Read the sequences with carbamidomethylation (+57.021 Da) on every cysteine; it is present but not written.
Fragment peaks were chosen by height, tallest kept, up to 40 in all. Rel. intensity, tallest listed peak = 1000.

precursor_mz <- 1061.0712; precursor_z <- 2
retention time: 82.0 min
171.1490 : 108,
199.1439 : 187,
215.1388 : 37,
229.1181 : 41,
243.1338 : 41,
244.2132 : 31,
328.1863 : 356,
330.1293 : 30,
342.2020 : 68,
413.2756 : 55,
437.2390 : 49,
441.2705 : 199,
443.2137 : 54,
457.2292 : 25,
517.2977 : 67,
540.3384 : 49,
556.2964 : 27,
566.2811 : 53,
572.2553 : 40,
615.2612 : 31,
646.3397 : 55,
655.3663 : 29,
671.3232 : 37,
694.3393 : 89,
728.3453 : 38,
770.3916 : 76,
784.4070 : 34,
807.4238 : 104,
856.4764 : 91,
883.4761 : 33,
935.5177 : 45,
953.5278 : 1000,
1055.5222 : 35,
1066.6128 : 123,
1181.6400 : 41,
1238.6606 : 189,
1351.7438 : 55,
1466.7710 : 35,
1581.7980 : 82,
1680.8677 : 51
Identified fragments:
y8 953.5278
b3 328.1863
b4 441.2705
y11 1238.6606
b2 199.1439
y9 1066.6128
a2 171.1490
y7 856.4764
PPLEEQ internal 694.3393
y14 1581.7980
b7 770.3916
VEI internal 342.2020
y4 517.2977
y12 1351.7438
y5 646.3397
a4 413.2756
IVDD internal 443.2137
PPLEE internal 566.2811
y15 1680.8677
b5 540.3384
PPLE internal 437.2390
y8-H2O 935.5177
EI internal 243.1338
VE internal 229.1181
y10 1181.6400
EI-CO internal 215.1388
y13 1466.7710
b10 1055.5222
b8 883.4761
VDD internal 330.1293
b6 655.3663
EIVD internal 457.2292
Call: VVEIVDDLGDIPPLEEQIK (confidence 99%)
Modifications: none; Chemical formula: C95H157N21O33; Explained intensity: 91%; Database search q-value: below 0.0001; Measured neutral mass: 2120.128 Da

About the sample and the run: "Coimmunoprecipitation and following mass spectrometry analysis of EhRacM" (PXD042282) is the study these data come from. The biological material was derived from Entamoeba histolytica HM-1:IMSS. The peptides come from proteins digested with trypsin. The measurements were made on Orbitrap Fusion Lumos.